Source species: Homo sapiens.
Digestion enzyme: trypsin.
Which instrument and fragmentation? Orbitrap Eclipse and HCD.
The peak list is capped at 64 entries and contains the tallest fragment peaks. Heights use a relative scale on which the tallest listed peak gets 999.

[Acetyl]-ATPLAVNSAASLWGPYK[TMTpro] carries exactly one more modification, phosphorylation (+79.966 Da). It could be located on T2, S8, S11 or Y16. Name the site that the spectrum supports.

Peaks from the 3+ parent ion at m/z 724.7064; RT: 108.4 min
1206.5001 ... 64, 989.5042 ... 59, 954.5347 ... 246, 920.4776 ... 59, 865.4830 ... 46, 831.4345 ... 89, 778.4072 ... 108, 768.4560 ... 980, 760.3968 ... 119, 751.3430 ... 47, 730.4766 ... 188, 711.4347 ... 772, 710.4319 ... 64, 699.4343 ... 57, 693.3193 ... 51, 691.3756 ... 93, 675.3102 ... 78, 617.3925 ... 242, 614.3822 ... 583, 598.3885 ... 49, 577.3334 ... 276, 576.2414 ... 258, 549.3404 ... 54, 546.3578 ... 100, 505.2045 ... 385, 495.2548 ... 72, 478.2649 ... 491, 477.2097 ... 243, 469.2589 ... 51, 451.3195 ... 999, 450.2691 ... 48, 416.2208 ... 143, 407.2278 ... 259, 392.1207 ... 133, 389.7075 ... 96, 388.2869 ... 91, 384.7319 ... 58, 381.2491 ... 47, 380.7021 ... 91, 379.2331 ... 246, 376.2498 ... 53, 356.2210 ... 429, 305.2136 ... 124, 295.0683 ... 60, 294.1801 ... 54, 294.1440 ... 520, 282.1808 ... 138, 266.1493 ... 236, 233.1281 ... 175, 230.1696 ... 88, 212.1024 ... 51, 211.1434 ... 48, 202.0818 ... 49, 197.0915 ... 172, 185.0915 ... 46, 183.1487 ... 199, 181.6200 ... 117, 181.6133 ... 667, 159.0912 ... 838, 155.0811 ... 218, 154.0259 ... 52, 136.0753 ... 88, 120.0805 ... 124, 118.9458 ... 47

Localization to T2 is in line with b3 at 392.1207, b4 at 505.2045 and b5 at 576.2414; localization to S8 is not. T2 accounts for b3 at 392.1207, b4 at 505.2045 and b5 at 576.2414, which S11 cannot do. With the modification on T2 there is a fit to y2 at 614.3822, y3 at 711.4347 and y4 at 768.4560; with it on Y16 there is not. T2 bears the modification, and the peptide is [Acetyl]-AT[Phospho]PLAVNSAASLWGPYK[TMTpro].

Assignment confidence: 99%
Labelled peaks: [(136.0753, "immonium Y"), (155.0811, "int GP"), (159.0912, "immonium W"), (183.1487, "int PL-28"), (197.0915, "b2-98"), (202.0818, "int NS"), (211.1434, "int PL"), (282.1808, "int PLA"), (294.1440, "b3-98"), (295.0683, "b2"), (305.2136, "cleaved tag"), (356.2210, "y3^2"), (381.2491, "int PLAV"), (384.7319, "y4^2"), (392.1207, "b3"), (407.2278, "b4-98"), (451.3195, "y1"), (469.2589, "y5-17^2"), (477.2097, "a4"), (478.2649, "b5-98"), (505.2045, "b4"), (576.2414, "b5"), (577.3334, "b6-98"), (614.3822, "y2"), (675.3102, "b6"), (691.3756, "b7-98"), (711.4347, "y3"), (768.4560, "y4"), (778.4072, "b8-98"), (920.4776, "b10-98"), (954.5347, "y5")]